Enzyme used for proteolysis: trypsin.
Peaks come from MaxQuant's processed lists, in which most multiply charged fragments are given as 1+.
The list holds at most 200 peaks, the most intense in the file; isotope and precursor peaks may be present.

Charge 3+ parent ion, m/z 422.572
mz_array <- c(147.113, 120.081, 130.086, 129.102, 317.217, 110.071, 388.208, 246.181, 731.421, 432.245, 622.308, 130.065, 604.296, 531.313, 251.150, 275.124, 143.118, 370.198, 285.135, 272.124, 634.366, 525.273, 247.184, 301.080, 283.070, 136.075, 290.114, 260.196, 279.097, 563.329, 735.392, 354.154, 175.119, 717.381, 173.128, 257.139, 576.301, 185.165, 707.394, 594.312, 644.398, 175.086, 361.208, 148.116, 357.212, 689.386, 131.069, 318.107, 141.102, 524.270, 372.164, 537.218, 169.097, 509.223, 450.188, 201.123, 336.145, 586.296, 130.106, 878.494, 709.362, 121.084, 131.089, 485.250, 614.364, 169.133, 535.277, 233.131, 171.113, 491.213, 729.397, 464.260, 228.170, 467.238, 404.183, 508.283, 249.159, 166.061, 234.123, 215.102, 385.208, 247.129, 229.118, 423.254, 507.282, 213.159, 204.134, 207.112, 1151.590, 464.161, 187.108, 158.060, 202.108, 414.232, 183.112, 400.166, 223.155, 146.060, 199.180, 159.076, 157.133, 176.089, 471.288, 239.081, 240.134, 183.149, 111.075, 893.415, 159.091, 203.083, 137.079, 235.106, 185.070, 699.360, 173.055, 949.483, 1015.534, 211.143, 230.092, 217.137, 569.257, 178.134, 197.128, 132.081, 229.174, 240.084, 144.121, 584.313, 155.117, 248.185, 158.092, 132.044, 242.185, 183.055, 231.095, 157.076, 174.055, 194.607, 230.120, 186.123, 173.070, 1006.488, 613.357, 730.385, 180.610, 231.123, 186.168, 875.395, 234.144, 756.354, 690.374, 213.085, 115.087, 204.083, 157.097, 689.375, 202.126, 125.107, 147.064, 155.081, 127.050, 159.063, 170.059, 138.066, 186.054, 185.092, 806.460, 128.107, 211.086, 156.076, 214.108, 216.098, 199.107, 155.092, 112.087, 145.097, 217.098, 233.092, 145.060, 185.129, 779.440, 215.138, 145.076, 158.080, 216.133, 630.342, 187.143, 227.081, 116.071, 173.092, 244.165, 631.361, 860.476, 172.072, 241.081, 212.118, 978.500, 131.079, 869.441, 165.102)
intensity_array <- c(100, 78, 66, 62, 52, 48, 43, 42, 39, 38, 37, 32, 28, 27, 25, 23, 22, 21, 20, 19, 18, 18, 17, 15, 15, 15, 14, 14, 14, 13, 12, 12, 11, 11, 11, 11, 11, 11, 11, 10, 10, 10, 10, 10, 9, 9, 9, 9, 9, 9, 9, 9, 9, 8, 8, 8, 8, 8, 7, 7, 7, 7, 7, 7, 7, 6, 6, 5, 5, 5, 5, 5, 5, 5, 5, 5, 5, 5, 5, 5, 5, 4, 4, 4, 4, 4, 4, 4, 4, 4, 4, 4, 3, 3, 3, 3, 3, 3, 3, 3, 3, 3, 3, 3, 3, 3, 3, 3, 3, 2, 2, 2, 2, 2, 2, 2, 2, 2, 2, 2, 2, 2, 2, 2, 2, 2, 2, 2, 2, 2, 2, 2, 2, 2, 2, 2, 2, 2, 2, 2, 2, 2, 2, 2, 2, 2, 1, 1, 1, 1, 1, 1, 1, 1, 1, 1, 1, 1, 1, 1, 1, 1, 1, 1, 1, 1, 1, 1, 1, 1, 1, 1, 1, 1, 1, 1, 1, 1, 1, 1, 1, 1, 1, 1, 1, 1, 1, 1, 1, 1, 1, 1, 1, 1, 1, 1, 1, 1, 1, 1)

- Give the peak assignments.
  147.113 y1 +K
260.196 y2 +I
317.217 y3 +G
432.245 y4 +D
531.313 y5 +V
644.398 y6 +L
731.421 y7 +S
878.494 y8 +F
508.283 y9++ +H
251.150 b2 +LH
388.208 b3 +H
194.607 b3++
535.277 b4 +F
622.308 b5 +S
735.392 b6 +L
949.483 b8 +VD
129.102 y1-H2O
130.086 y1-NH3
242.185 y2-H2O
414.232 y4-H2O
357.212 y7-H2O++
370.198 b3-H2O
604.296 b5-H2O
717.381 b6-H2O
223.155 a2
507.282 a4
594.312 a5
707.394 a6
143.118 GI-CO internal
145.060 DG-CO internal
171.113 GI internal
173.055 DG internal
173.128 SL-CO internal
183.112 SL-H2O internal
185.165 LV-CO internal
187.108 VD-CO internal
201.123 SL internal
207.112 FS-CO internal
213.159 LV internal
215.102 VD internal
217.098 FS-H2O internal
235.106 FS internal
247.129 HH-CO internal
257.139 HF-CO internal
272.124 VDG internal
275.124 HH internal
285.135 HF internal
354.154 HFS-H2O internal
372.164 HFS internal
385.208 LVDG internal
485.250 HFSL internal
509.223 HHFS internal
110.071 imm H
120.081 imm F
111.075 imm H isotope
121.084 imm F isotope
130.106 y1-H2O isotope
144.121 GI-CO internal isotope
148.116 y1 isotope
186.168 LV-CO internal isotope
202.126 SL internal isotope

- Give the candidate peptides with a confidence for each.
  LHHFSLVDGIK, probability 0.99

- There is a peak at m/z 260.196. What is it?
  m/z 260.196 is due to y2, that is, the last 2 residues (IK), charge 1+.